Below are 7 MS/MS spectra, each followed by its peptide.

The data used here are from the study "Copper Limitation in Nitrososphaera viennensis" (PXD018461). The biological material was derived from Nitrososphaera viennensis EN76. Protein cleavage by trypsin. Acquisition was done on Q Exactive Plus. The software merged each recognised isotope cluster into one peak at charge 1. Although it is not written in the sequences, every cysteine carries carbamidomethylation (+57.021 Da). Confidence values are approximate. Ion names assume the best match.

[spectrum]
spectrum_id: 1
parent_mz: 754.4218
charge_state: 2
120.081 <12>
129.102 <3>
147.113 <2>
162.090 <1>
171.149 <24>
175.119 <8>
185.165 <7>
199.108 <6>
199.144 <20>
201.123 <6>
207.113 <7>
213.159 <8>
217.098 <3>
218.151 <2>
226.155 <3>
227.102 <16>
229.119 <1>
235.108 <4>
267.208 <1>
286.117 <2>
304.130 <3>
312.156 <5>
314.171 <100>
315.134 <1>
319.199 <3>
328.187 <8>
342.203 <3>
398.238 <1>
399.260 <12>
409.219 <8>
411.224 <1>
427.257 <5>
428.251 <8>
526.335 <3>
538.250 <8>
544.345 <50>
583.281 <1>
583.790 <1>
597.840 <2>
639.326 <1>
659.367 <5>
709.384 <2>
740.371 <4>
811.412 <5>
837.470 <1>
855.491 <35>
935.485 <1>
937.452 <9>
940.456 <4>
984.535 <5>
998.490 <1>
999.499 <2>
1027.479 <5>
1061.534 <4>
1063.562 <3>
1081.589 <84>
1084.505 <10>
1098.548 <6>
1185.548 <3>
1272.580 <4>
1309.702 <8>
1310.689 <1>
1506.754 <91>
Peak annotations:
  147.113 y1 +K
  218.151 y2 +A
  319.199 y3 +T
  544.345 y5 +PK
  659.367 y6 +D
  855.491 y8 +PV
  428.251 y8^2
  984.535 y9 +E
  1081.589 y10 +P
  597.840 y11^2 +L
  1309.702 y12 +D
  199.144 b2 +VV
  314.171 b3 +D
  427.257 b4 +L
  129.102 y1-H2O
  201.123 y2-NH3
  526.335 y5-H2O
  171.149 a2
  399.260 a4
  199.108 int PE-CO
  226.155 int PK
  227.102 int PE
  229.119 int DL
  312.156 int PVD
  328.187 int VDL
  398.238 int PKTA
  538.250 int PEPVD
Proposed sequence: VVDLPEPVDPKTAK - 99%

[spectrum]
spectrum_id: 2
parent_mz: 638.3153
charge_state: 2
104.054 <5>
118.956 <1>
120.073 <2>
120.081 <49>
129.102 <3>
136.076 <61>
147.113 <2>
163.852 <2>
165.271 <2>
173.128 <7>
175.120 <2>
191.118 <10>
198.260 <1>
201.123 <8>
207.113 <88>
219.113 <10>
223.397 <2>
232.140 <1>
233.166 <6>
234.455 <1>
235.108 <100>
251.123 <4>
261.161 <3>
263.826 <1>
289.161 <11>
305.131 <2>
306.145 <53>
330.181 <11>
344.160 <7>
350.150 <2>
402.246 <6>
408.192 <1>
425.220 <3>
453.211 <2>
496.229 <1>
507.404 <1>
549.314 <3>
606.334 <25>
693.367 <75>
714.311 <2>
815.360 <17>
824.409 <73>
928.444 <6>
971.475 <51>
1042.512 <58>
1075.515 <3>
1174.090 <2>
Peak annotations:
  147.113 y1 +K
  714.311 y6
  815.360 y7 +T
  928.444 y8 +L
  1075.515 y9 +F
  201.123 b2 +LS
  129.102 y1-H2O
  330.181 b3-H2O
  173.128 a2
  104.054 imm. M
  120.081 imm. F
Proposed sequence: LSFLTSFDSMK - 90%

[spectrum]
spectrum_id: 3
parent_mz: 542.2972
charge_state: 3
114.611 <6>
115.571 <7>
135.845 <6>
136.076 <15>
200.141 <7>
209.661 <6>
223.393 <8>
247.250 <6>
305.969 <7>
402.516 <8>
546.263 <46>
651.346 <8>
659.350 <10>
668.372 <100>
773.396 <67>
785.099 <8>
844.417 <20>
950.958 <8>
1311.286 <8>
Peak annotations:
  546.263 y4
  659.350 y5 +I
  773.396 y6 +N
  844.417 y7 +A
  668.372 b6
  651.346 b6-NH3
Proposed sequence: KQLSPNIANIENQR - 90%

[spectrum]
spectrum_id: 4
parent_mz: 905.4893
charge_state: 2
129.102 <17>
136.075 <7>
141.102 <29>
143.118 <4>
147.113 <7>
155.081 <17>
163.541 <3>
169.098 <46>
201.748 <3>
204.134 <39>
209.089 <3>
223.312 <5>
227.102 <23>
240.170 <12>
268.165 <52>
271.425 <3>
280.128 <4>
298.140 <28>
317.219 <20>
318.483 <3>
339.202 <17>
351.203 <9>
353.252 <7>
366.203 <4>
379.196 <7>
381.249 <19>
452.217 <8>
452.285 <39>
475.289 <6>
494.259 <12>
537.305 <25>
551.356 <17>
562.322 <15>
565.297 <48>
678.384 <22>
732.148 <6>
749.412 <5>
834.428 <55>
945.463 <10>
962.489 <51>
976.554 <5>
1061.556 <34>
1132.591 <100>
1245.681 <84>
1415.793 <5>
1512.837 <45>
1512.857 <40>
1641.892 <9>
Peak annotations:
  147.113 y1 +K
  204.134 y2 +G
  317.219 y3 +L
  475.289 y5 +SA
  562.322 y6 +S
  834.428 y9 +GSQ
  962.489 y10 +Q
  1061.556 y11 +V
  1132.591 y12 +A
  1245.681 y13 +I
  1415.793 y15 +GI
  1512.837 y16 +P
  1641.892 y17 +E
  169.098 b2 +AP
  298.140 b3 +E
  452.217 b5 +PG
  565.297 b6 +I
  678.384 b7 +I
  749.412 b8 +A
  976.554 b10 +VQ
  129.102 y1-H2O
  945.463 y10-NH3
  280.128 b3-H2O
  141.102 a2
  537.305 a6
  155.081 int PG
  227.102 int PE
  268.165 int PGI
  381.249 int PGII
  452.285 int PGIIA
  494.259 int PEPGI
  551.356 int PGIIAV
Proposed sequence: APEPGIIAVQGSQSSALGK - 99%

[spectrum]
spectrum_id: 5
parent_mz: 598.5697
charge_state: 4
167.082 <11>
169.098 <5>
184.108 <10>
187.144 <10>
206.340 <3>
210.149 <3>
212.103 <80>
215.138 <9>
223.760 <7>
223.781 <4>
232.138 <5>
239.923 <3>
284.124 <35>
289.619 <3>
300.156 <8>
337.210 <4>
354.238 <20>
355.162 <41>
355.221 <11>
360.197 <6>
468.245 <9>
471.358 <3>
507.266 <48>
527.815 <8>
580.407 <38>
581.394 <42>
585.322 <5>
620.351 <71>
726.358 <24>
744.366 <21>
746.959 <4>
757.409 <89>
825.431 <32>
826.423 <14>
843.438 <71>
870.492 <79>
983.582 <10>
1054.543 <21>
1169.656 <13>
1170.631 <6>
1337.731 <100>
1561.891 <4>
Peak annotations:
  232.138 y2 +GR
  360.197 y3 +Q
  507.266 y4 +F
  620.351 y5 +I
  757.409 y6 +H
  870.492 y7 +L
  983.582 y8 +I
  527.815 y9^2 +A
  1169.656 y10 +D
  585.322 y10^2
  1337.731 y12 +PA
  215.138 b2 +LT
  744.366 b7
  843.438 b8 +V
  1054.543 b10 +PN
  726.358 b7-H2O
  825.431 b8-H2O
  187.144 a2
  169.098 int PA
  184.108 int PN-CO
  212.103 int PN
  284.124 int PAD
  300.156 int DAI
  355.162 int PADA
  468.245 int PADAI
Proposed sequence: LTFSHGTVPNPADAILHIFQGR - 99%

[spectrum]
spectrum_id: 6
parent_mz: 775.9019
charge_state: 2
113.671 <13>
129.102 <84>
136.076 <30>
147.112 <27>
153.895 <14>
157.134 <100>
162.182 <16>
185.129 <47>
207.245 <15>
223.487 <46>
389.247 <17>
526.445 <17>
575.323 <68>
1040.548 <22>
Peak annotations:
  147.112 y1 +K
  389.247 y3 +NK
  575.323 y4 +W
  185.129 b2 +AI
  129.102 y1-H2O
  157.134 a2
Proposed sequence: AITDFNSQVWNKK - 90%

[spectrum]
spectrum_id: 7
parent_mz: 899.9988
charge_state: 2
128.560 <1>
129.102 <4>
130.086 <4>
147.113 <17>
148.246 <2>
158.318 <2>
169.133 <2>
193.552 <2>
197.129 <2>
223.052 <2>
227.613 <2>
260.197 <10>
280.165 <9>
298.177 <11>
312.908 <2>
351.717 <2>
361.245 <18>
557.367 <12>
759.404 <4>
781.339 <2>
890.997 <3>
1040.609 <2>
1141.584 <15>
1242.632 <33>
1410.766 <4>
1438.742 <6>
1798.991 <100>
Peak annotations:
  147.113 y1 +K
  260.197 y2 +I
  361.245 y3 +T
  557.367 y5 +PV
  1040.609 y10
  759.404 b7
  1141.584 b11
  1242.632 b12 +T
  1438.742 b14 +PV
  129.102 y1-H2O
  130.086 y1-NH3
  1410.766 a14
  890.997 prec-H2O^2
  1798.991 prec
  169.133 int PV-CO
  197.129 int PV
  280.165 int TPV-H2O
  298.177 int TPV
Proposed sequence: ATITTRDGPVETPVTIK - 90%